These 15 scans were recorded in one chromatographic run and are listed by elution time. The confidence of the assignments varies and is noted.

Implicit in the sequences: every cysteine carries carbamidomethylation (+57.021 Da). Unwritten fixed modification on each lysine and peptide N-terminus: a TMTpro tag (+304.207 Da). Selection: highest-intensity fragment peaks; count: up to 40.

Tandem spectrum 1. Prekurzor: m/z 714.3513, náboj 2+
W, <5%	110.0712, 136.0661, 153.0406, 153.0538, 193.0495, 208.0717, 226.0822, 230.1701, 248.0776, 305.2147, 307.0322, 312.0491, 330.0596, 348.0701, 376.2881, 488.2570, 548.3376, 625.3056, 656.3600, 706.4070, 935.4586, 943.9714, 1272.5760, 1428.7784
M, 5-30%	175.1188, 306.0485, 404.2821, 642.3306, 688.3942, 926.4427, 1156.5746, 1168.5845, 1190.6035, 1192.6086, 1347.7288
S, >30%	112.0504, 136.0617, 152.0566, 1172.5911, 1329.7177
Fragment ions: 175.1188 y1+ +R, 488.2570 y4+ +GQQ, 642.3306 y6+ +PG, 404.2821 b1+ +V, 548.3376 b3+ +SG, 625.3056 y6-NH3+, 926.4427 y10-H3PO4+, 688.3942 b5-H3PO4+, 376.2881 a1+, 305.2147 whole tag
Shortlist:
  VSGAS[+79.9663]PGGQQR, fairly confident
Mass error: -0.7 ppm
Share of listed intensity explained: 14%
Taxon: Rattus norvegicus
Precursor neutral mass: 1426.688 Da
Order not shown by the fragments: S2-G3, A4-S5, P6-G7, G8-Q10

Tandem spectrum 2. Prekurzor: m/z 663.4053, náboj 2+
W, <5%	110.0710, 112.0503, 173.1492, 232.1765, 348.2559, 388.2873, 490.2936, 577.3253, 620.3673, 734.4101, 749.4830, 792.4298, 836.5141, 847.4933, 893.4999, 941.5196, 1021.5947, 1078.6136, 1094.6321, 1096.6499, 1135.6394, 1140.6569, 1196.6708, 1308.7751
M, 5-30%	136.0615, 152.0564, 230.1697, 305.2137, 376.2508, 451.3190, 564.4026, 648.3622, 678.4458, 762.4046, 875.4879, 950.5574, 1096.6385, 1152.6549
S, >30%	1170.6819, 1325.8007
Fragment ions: 451.3190 y1+ +K, 564.4026 y2+ +L, 678.4458 y3+ +N, 749.4830 y4+ +A, 836.5141 y5+ +S, 950.5574 y6+ +N, 376.2508 b1+ +A, 490.2936 b2+ +N, 577.3253 b3+ +S, 648.3622 b4+ +A, 762.4046 b5+ +N, 875.4879 b6+ +L, 348.2559 a1+, 620.3673 a4+, 734.4101 a5+, 847.4933 a6+, 1325.8007 p+, 305.2137 whole tag
Shortlist:
  ANSANLK, confident
Mass error: +0.0 ppm
Share of listed intensity explained: 46%
Taxon: Rattus norvegicus
Precursor neutral mass: 1324.796 Da
Order not shown by the fragments: none

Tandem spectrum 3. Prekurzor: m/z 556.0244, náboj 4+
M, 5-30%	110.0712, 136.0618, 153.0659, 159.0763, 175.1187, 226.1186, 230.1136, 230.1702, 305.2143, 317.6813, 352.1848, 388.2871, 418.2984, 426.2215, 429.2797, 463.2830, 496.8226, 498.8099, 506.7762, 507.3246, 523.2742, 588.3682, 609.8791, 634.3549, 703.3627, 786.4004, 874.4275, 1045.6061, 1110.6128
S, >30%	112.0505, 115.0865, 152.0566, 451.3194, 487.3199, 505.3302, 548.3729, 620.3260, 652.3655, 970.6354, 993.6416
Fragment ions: 175.1187 y1+ +R, 426.2215 y3+ +HN, 523.2742 y4+ +P, 620.3260 y5+ +P, 418.2984 b1+ +L, 505.3302 b2+ +S, 652.3655 b3+ +M[+15.9949], 703.3627 y6-H3PO4+, 352.1848 y6-H3PO4++, 487.3199 b2-H2O+, 588.3682 b3-CH4SO+, 634.3549 b3-H2O+, 230.1136 SAA internal, 110.0712 H immonium, 305.2143 whole tag
Shortlist:
  LSM[+15.9949]PQSAAVNTT[+79.9663]PPHNR, confident
Mass error: +0.1 ppm
Share of listed intensity explained: 43%
Taxon: Rattus norvegicus
Precursor neutral mass: 2220.068 Da
Order not shown by the fragments: P4-T12, H15-N16

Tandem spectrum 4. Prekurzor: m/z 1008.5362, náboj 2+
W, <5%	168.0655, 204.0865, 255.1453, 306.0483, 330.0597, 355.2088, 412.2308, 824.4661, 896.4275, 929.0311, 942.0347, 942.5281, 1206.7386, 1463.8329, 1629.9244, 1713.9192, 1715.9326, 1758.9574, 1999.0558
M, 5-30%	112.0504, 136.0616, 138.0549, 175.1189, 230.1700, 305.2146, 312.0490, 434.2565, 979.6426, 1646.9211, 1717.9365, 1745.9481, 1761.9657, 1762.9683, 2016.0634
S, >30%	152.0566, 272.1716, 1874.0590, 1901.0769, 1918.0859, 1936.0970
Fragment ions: 175.1189 y1+ +R, 272.1716 y2+ +P, 434.2565 b1+ +E, 979.6426 b3+ +LK, 255.1453 y2-NH3+, 355.2088 y3-H3PO4+, 1646.9211 b9-H3PO4+, 2016.0634 p+, 305.2146 whole tag
Shortlist:
  ELKPEQETT[+79.9663]PR, confident
Mass error: -0.4 ppm
Share of listed intensity explained: 27%
Taxon: Rattus norvegicus
Precursor neutral mass: 2015.058 Da
Order not shown by the fragments: L2-K3, P4-T9

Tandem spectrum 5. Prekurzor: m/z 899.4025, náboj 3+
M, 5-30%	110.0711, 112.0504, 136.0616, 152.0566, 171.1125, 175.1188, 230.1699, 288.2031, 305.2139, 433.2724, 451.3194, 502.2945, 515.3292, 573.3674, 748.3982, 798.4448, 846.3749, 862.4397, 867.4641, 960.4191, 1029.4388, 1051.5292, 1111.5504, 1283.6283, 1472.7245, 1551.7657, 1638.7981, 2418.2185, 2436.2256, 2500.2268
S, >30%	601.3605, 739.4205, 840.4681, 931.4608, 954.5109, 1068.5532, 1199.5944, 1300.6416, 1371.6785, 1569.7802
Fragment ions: 175.1188 y1+ +R, 288.2031 y2+ +L, 515.3292 y4+ +NI, 739.4205 y6+ +HS, 840.4681 y7+ +T, 954.5109 y8+ +N, 1068.5532 y9+ +N, 1199.5944 y10+ +M, 1300.6416 y11+ +T, 1371.6785 y12+ +A, 1472.7245 y13+ +T, 1569.7802 y14+ +P, 433.2724 b1+ +Q, 846.3749 b4+ +S[+79.9663]VM[+15.9949], 960.4191 b5+ +N, 1051.5292 y9-NH3+, 1551.7657 y14-H2O+, 1638.7981 y15-H3PO4+, 502.2945 b2-H3PO4+, 601.3605 b3-H3PO4+, 748.3982 b4-H3PO4+, 862.4397 b5-H3PO4+, 1029.4388 b6-H3PO4+, 110.0711 H immonium, 305.2139 whole tag
Shortlist:
  QS[+79.9663]VM[+15.9949]NS[+79.9663]PTATMNNTHSNILR, confident
Mass error: +1.3 ppm
Share of listed intensity explained: 75%
Taxon: Rattus norvegicus
Precursor neutral mass: 2695.186 Da
Order not shown by the fragments: S2-M4, H15-S16, N17-I18

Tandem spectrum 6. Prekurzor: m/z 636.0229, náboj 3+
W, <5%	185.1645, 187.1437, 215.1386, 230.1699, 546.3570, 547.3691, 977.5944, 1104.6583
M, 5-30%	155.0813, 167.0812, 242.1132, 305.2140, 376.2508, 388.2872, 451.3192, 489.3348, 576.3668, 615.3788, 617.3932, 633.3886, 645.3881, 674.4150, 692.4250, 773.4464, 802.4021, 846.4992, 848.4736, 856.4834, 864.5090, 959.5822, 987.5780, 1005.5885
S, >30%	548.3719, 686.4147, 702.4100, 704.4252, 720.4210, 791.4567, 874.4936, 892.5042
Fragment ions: 451.3192 y1+ +K, 548.3719 y2+ +P, 802.4021 y4+ +SS[+79.9663], 376.2508 b1+ +A, 489.3348 b2+ +L, 576.3668 b3+ +S, 633.3886 b4+ +G, 720.4210 b5+ +S, 791.4567 b6+ +A, 892.5042 b7+ +T, 1005.5885 b8+ +L, 1104.6583 b9+ +V, 617.3932 y3-H3PO4+, 704.4252 y4-H3PO4+, 615.3788 b4-H2O+, 702.4100 b5-H2O+, 773.4464 b6-H2O+, 874.4936 b7-H2O+, 987.5780 b8-H2O+, 692.4250 a5+, 864.5090 a7+, 977.5944 a8+, 187.1437 TL-CO internal, 215.1386 TL internal, 305.2140 whole tag
Shortlist:
  ALSGSATLVSS[+79.9663]PK, fairly confident
Mass error: -0.0 ppm
Share of listed intensity explained: 81%
Taxon: Rattus norvegicus
Precursor neutral mass: 1905.047 Da
Order not shown by the fragments: S10-S11

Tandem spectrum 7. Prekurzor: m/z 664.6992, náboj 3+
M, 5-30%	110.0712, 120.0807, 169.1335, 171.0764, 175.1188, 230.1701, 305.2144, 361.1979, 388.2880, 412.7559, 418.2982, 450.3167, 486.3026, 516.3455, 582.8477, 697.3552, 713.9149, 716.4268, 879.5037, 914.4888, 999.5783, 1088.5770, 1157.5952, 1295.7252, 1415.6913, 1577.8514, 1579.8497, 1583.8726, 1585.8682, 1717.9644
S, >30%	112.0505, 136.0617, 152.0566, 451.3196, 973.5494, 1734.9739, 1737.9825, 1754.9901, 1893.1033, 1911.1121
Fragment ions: 175.1188 y1+ +R, 486.3026 y4+ +PTL, 973.5494 y9+, 1088.5770 y10+ +D, 697.3552 b7++, 1157.5952 y11-H3PO4+, 582.8477 b6-H3PO4++, 1295.7252 b7-H3PO4+, 305.2144 whole tag
Shortlist:
  KS[+79.9663]DSGVMLPTLR, fairly confident
Mass error: -0.7 ppm
Share of listed intensity explained: 15%
Precursor neutral mass: 1991.076 Da
Order not shown by the fragments: K1-S2, S4-M7, P9-L11

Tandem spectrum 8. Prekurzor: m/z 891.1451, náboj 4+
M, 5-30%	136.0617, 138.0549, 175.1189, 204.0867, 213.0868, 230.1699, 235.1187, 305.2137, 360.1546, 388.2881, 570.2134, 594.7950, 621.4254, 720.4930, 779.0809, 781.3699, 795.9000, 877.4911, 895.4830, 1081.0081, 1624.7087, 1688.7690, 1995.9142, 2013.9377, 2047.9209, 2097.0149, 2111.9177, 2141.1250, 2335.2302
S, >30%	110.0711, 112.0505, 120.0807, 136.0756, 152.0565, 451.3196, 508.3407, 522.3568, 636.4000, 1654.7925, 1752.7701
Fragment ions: 451.3196 y1+ +K, 522.3568 y2+ +A, 636.4000 y3+ +N, 594.7950 y8-NH3++, 1624.7087 b13-H3PO4+, 1752.7701 b14-H3PO4+, 2111.9177 b17-H3PO4+, 360.1546 PFD internal, 570.2134 PDDNQ internal, 110.0711 H immonium, 120.0807 F immonium, 305.2137 whole tag
Shortlist:
  M[+15.9949]GQAGS[+79.9663]TISNS[+79.9663]HAQPFDFPDDNQNAK, doubtful
  M[+15.9949]GQAGS[+79.9663]TIS[+79.9663]NSHAQPFDFPDDNQNAK, doubtful
  M[+15.9949]GQAGS[+79.9663]T[+79.9663]ISNSHAQPFDFPDDNQNAK, doubtful
  M[+15.9949]GQAGSTIS[+79.9663]NS[+79.9663]HAQPFDFPDDNQNAK, doubtful
The peaks do not settle the modification site.
Precursor neutral mass: 3560.551 Da

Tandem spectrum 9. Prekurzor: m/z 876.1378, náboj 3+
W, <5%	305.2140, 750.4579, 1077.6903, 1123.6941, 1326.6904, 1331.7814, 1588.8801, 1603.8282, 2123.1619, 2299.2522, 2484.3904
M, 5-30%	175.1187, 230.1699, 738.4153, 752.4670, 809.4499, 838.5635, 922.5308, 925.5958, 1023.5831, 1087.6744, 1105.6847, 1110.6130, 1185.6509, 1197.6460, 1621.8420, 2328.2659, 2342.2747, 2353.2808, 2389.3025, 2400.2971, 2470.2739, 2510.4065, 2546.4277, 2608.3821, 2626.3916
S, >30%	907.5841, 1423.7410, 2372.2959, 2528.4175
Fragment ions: 175.1187 y1+ +R, 738.4153 y6+, 809.4499 y7+ +A, 922.5308 y8+ +I, 1023.5831 y9+ +T, 1110.6130 y10+ +S, 1197.6460 y11+ +S, 1326.6904 y12+ +E, 1423.7410 y13+ +P, 1621.8420 y15+ +PT, 838.5635 b2+ +TK, 1603.8282 b9+, 2123.1619 y17-H3PO4+, 907.5841 b3-H3PO4+, 1105.6847 b5-H3PO4+, 1185.6509 b5-H2O+, 1331.7814 b7-H3PO4+, 2626.3916 p+, 305.2140 whole tag
Shortlist:
  TKS[+79.9663]PTPESSTIASYVTLR, fairly confident
  TKSPT[+79.9663]PESSTIASYVTLR, doubtful
The peaks do not settle the modification site.
Mass error: +0.1 ppm
Share of listed intensity explained: 41%
Taxon: Rattus norvegicus
Precursor neutral mass: 2625.392 Da
Order not shown by the fragments: T1-K2, P4-T5, S13-L17

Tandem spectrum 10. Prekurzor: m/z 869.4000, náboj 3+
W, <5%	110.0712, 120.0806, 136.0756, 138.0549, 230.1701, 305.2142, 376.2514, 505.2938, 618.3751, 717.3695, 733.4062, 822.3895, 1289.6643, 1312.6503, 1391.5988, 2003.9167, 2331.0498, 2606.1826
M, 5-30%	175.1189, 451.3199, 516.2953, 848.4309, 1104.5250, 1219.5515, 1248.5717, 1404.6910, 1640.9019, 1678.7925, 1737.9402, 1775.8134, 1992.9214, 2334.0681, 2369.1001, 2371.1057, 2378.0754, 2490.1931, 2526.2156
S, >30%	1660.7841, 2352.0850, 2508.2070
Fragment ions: 175.1189 y1+ +R, 516.2953 y4+ +PLM, 717.3695 y6+ +SN, 376.2514 b1+ +A, 505.2938 b2+ +E, 618.3751 b3+ +L, 733.4062 b4+ +D, 848.4309 b5+ +D, 1289.6643 b9+, 1404.6910 b10+ +D, 1104.5250 y10-H3PO4+, 1219.5515 y11-H3PO4+, 1391.5988 y13-H3PO4+, 1660.7841 y15-H3PO4+, 1775.8134 y16-H3PO4+, 2003.9167 y18-H3PO4+, 1992.9214 b16-H3PO4+, 2606.1826 p+, 120.0806 F immonium, 305.2142 whole tag
Shortlist:
  AELDDLRGDDFNGS[+79.9663]SNPLMR, fairly confident
Mass error: -0.9 ppm
Share of listed intensity explained: 40%
Taxon: Rattus norvegicus
Precursor neutral mass: 2605.178 Da
Order not shown by the fragments: L6-D9, F11-S14, S15-N16, P17-M19

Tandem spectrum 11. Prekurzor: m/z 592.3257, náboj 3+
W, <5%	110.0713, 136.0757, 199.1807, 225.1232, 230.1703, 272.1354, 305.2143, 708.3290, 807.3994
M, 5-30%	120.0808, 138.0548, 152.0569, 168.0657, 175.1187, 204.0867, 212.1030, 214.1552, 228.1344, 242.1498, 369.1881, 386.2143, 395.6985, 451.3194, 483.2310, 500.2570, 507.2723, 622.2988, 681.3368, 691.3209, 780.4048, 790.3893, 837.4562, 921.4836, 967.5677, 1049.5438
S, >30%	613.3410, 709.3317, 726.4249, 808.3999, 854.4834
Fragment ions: 175.1187 y1+ +R, 386.2143 y3+ +PN, 500.2570 y4+ +N, 613.3410 y5+ +L, 726.4249 y6+ +L, 854.4834 y7+ +Q, 967.5677 y8+ +I, 507.2723 b2+ +SD, 622.2988 b3+ +D, 709.3317 b4+ +S, 808.3999 b5+ +V, 921.4836 b6+ +I, 1049.5438 b7+ +Q, 272.1354 y2-NH3+, 369.1881 y3-NH3+, 483.2310 y4-NH3+, 837.4562 y7-NH3+, 691.3209 b4-H2O+, 790.3893 b5-H2O+, 681.3368 a4+, 780.4048 a5+, 212.1030 NP internal, 214.1552 IQ-CO internal, 228.1344 LN internal, 242.1498 IQ internal, 305.2143 whole tag
Shortlist:
  SDDSVIQLLNPNR, confident
Mass error: +0.4 ppm
Share of listed intensity explained: 89%
Taxon: Rattus norvegicus
Precursor neutral mass: 1773.955 Da
Order not shown by the fragments: S1-D2, P11-N12

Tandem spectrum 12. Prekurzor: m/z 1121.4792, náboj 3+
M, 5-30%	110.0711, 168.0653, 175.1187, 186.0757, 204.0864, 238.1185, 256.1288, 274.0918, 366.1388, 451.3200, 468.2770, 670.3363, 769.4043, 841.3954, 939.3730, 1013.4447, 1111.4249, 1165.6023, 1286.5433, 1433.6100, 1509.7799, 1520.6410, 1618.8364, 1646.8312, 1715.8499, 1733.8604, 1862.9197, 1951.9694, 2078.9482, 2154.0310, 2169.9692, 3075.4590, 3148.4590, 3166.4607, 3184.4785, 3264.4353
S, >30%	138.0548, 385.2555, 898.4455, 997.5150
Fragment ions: 175.1187 y1+ +R, 385.2555 y3+ +PL, 468.2770 b1+ +Y, 670.3363 b3+ +SD, 769.4043 b4+ +V, 898.4455 b5+ +E, 997.5150 b6+ +V, 1165.6023 b8+ +PA, 1509.7799 b12+, 1646.8312 b13+ +H, 1733.8604 b14+ +S, 1951.9694 b16+ +FA, 2154.0310 b18+ +SD, 939.3730 y8-H3PO4+, 1111.4249 y10-H3PO4+, 1715.8499 b14-H2O+, 1862.9197 b15-H2O+, 1618.8364 a13+, 238.1185 PAS-H2O internal, 256.1288 PAS internal, 110.0711 H immonium
Shortlist:
  YSDVEVPASVTGHSFASDGDS[+79.9663]GTCS[+79.9663]PLR, leaning
  YSDVEVPASVTGHSFASDGDSGT[+79.9663]CS[+79.9663]PLR, doubtful
  YSDVEVPASVTGHSFASDGDS[+79.9663]GT[+79.9663]CSPLR, doubtful
The peaks do not settle the modification site.
Taxon: Rattus norvegicus
Precursor neutral mass: 3361.416 Da

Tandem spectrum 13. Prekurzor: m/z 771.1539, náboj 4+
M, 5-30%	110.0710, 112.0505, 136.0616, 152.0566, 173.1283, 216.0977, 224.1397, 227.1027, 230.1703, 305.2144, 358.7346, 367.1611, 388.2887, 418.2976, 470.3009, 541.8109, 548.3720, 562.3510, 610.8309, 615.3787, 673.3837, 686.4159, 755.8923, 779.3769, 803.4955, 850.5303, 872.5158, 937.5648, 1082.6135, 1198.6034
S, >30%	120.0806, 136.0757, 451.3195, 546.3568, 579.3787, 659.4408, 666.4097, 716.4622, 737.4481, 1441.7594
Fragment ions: 451.3195 y1+ +K, 579.3787 y2+ +Q, 666.4097 y3+ +S, 737.4481 y4+ +A, 850.5303 y5+ +L, 937.5648 y6+ +S, 418.2976 b1+ +L, 546.3568 b2+ +Q, 659.4408 b3+ +L, 716.4622 b4+ +G, 803.4955 b5+ +S, 1198.6034 b8+ +S[+79.9663]LD, 562.3510 y2-NH3+, 872.5158 b6-H3PO4+, 216.0977 SQ internal, 305.2144 whole tag
Shortlist:
  LQLGSS[+79.9663]LDSSNASVSSNLSLASQK, fairly confident
  LQLGSSLDS[+79.9663]SNASVSSNLSLASQK, doubtful
The peaks do not settle the modification site.
Mass error: -0.7 ppm
Share of listed intensity explained: 59%
Taxon: Rattus norvegicus
Precursor neutral mass: 3080.586 Da
Order not shown by the fragments: S6-D8, S9-L18

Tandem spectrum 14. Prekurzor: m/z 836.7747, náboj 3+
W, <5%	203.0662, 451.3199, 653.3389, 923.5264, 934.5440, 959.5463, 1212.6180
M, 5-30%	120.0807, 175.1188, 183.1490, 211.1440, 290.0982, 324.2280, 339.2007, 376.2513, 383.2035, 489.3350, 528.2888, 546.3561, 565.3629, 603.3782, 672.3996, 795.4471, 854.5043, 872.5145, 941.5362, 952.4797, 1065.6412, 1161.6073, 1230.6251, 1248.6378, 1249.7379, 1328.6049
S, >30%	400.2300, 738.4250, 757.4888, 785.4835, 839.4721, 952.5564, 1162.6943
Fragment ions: 175.1188 y1+ +R, 400.2300 y4+ +PGA, 528.2888 y5+ +Q, 738.4250 y7+ +PL, 839.4721 y8+ +T, 952.5564 y9+ +L, 1065.6412 y10+ +L, 1162.6943 y11+ +P, 376.2513 b1+ +A, 489.3350 b2+ +L, 546.3561 b3+ +G, 603.3782 b4+ +G, 383.2035 y4-NH3+, 934.5440 y9-H2O+, 672.3996 b5-H3PO4+, 785.4835 b6-H3PO4+, 872.5145 b7-H3PO4+, 952.4797 b7-H2O+, 959.5463 b8-H3PO4+, 1161.6073 b10-H3PO4+, 1248.6378 b11-H3PO4+, 1328.6049 b11-H2O+, 183.1490 PL-CO internal, 203.0662 SD internal, 211.1440 PL internal, 290.0982 SSD internal, 324.2280 PLL internal, 339.2007 PLQ internal
Shortlist:
  ALGGS[+79.9663]LSSSDSPLLTPLQPGAR, fairly confident
Mass error: +2.6 ppm
Share of listed intensity explained: 81%
Taxon: Rattus norvegicus
Precursor neutral mass: 2507.302 Da
Order not shown by the fragments: S5-S11, P16-L17, P19-A21

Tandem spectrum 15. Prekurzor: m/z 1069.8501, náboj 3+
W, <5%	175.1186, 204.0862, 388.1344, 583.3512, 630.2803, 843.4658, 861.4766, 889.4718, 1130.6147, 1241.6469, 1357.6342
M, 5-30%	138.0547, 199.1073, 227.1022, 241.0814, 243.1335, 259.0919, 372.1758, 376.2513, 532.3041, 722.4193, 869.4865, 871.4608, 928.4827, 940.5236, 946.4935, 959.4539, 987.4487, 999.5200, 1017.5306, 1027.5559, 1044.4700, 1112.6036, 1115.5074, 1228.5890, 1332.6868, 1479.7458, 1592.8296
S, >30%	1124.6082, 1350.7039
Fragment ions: 175.1186 y1+ +R, 722.4193 y6+, 869.4865 y7+ +F, 940.5236 y8+ +A, 1027.5559 y9+ +S, 1124.6082 y10+ +P, 1350.7039 y12+ +PE, 1479.7458 y13+ +E, 1592.8296 y14+ +L, 376.2513 b1+ +A, 630.2803 b3+ +SS[+79.9663], 987.4487 b6+ +PPY, 1044.4700 b7+ +G, 1115.5074 b8+ +A, 1228.5890 b9+ +L, 1357.6342 b10+ +E, 1332.6868 y12-H2O+, 532.3041 b3-H3PO4+, 889.4718 b6-H3PO4+, 946.4935 b7-H3PO4+, 1017.5306 b8-H3PO4+, 1130.6147 b9-H3PO4+, 959.4539 a6+, 199.1073 EP-CO internal, 227.1022 EP internal, 241.0814 EE-H2O internal, 243.1335 LE internal, 259.0919 EE internal, 372.1758 LEE internal, 388.1344 EEE internal
Shortlist:
  ASS[+79.9663]PPYGALEEELEPEPSAFSFLSLR, leaning
  AS[+79.9663]SPPYGALEEELEPEPSAFSFLSLR, doubtful
The peaks do not settle the modification site.
Taxon: Rattus norvegicus
Precursor neutral mass: 3206.528 Da

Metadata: Species of origin: Rattus norvegicus. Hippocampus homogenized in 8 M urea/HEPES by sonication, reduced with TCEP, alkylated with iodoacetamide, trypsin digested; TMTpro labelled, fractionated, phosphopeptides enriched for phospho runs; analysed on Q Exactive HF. Sample details: material: hippocampus; time: young adult (8 weeks old at start); extract: phosphopeptide enrichment; tmt mix: ethanol gavage and water gavage rats; fraction: 10. Cleavage enzyme: trypsin. The experiment used Q Exactive HF as its mass spectrometer.